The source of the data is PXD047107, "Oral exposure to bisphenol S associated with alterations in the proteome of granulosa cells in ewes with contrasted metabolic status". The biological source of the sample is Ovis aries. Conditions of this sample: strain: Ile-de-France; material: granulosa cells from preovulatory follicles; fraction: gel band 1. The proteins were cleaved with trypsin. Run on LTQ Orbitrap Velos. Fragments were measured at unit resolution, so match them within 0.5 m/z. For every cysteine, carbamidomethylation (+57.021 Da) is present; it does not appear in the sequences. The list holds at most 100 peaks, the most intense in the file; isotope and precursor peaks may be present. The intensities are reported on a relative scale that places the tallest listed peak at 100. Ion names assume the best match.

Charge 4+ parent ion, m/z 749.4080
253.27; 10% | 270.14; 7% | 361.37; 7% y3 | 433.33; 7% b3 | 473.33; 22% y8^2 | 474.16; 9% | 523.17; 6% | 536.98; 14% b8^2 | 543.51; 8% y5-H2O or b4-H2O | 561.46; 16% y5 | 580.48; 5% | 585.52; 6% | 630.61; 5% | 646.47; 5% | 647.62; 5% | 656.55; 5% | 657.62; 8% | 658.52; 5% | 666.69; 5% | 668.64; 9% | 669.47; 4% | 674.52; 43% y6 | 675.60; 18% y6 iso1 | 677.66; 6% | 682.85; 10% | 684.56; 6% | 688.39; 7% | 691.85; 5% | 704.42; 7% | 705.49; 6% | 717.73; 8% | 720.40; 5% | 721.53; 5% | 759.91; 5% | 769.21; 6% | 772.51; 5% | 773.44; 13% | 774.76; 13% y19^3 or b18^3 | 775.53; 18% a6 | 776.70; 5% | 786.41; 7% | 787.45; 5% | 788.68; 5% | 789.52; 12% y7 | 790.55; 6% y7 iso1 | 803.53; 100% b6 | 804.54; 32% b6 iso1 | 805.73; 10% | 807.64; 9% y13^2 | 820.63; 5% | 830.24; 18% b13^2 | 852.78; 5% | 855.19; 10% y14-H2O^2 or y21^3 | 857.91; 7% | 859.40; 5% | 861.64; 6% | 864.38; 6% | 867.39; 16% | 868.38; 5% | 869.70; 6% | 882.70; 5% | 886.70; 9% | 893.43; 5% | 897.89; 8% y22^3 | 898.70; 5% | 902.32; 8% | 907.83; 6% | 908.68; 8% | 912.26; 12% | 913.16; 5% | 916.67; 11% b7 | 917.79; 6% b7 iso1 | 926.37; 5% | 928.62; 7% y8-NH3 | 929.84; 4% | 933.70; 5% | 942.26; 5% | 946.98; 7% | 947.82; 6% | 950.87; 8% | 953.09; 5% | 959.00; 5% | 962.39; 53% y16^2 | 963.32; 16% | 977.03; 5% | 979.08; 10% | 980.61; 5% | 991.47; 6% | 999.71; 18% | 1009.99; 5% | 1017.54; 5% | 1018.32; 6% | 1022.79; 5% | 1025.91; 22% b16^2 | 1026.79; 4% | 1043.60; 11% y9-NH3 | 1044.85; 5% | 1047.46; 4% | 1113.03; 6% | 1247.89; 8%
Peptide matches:
1. RFEQLELRPVLYNYLDRDLTVSVR - 99%
Modifications: none | Calculated monoisotopic mass: 2993.6087 Da | Error: -1.9 ppm | Matched intensity: 48% | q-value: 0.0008 | Neutral mass: 2993.603 Da | Order not fixed by the main ion series: R1-F2, Q4-E6, P9-L11, Y12-N13, Y14-D16, T20-V21, S22-R24